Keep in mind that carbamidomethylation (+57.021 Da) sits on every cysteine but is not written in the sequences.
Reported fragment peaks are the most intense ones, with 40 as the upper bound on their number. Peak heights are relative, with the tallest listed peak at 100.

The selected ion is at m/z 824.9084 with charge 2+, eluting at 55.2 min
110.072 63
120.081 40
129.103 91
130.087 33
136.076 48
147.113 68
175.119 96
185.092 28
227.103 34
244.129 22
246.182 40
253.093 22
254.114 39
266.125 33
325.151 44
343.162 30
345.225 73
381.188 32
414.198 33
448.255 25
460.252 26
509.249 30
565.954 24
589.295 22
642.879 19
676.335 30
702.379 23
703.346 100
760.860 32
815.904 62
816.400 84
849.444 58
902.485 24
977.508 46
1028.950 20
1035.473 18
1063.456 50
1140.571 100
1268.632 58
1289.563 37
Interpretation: KDHQYQFLEDAVR
Confidence in the match: almost certain
Other contenders: none
Precursor error: +1.0 ppm
Share of listed intensity explained: 63%
Protein match: Transcription intermediary factor 1-beta (TRIM28, Q13263)
Protein's organism: Homo sapiens
Order taken from the database: A11-V12
Ion assignments:
110.072 63 Imm-H
120.081 40 Imm-F
129.103 91 none
130.087 33 none
136.076 48 Imm-Y
147.113 68 none
175.119 96 y1
185.092 28 none
227.103 34 b2-NH3
244.129 22 b2
246.182 40 none
253.093 22 internal DH
254.114 39 none
266.125 33 internal HQ
325.151 44 none
343.162 30 none
345.225 73 y3
381.188 32 b3
414.198 33 none
448.255 25 none
460.252 26 y4
509.249 30 b4
565.954 24 none
589.295 22 y5
642.879 19 none
676.335 30 none
702.379 23 y6
703.346 100 y11^2+
760.860 32 y12^2+
815.904 62 prec-H2O^2+
816.400 84 prec-NH3^2+
849.444 58 y7
902.485 24 none
977.508 46 y8
1028.950 20 none
1035.473 18 none
1063.456 50 none
1140.571 100 y9
1268.632 58 y10
1289.563 37 none

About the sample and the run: Organism of origin: Homo sapiens. Experimental condition: material: bladder tissue; method: LC-MS/MS, Q Exactive HF. Note that fragmentation was by HCD.